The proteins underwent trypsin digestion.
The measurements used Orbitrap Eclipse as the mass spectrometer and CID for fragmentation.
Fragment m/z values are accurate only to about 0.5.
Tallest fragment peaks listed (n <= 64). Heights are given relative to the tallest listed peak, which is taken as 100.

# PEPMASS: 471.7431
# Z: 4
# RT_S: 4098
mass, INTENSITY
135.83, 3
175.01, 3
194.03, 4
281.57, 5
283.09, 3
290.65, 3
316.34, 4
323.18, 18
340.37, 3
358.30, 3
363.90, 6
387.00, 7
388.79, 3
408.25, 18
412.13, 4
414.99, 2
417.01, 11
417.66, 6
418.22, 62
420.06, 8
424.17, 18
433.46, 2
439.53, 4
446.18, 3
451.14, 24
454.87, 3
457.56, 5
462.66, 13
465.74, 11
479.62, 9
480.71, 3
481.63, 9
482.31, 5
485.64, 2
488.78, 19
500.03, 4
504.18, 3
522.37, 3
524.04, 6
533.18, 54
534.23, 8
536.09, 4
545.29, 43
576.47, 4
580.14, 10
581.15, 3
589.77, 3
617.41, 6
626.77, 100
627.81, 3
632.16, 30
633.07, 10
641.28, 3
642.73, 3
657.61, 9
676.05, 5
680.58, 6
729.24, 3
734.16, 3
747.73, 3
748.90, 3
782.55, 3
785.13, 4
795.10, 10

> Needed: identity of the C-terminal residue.
Arginine, i.e. R.

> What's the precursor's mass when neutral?
The neutral mass is 1882.943 Da, from (m/z − 1.00728) × 4.

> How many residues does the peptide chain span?
13 residues in total.

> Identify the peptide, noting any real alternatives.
{"(+304.21)-DIVYIEHADHPDR": "99%"}

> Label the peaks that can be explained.
y10^2	626.77
y10^3	418.22
b2	533.18
y9^2	545.29
b3	632.16
y11^3	451.14
y8^2 or y12^3	488.78
y7^2	424.17
b3 M+1	633.07
y8-18^2	479.62
b2 M+1	534.23
b1	420.06
y3	387.00
y4	524.04
y1	175.01
Imm-Y	135.83

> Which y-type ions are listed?
y1, y3, y4, y7, y9, y10 and y11.

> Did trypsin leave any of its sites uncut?
No site was missed.

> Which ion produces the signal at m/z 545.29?
The ion observed at m/z 545.29 is y9^2. It represents the last 9 residues (IEHADHPDR), charge 2+.

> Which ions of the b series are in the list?
b1, b2 and b3.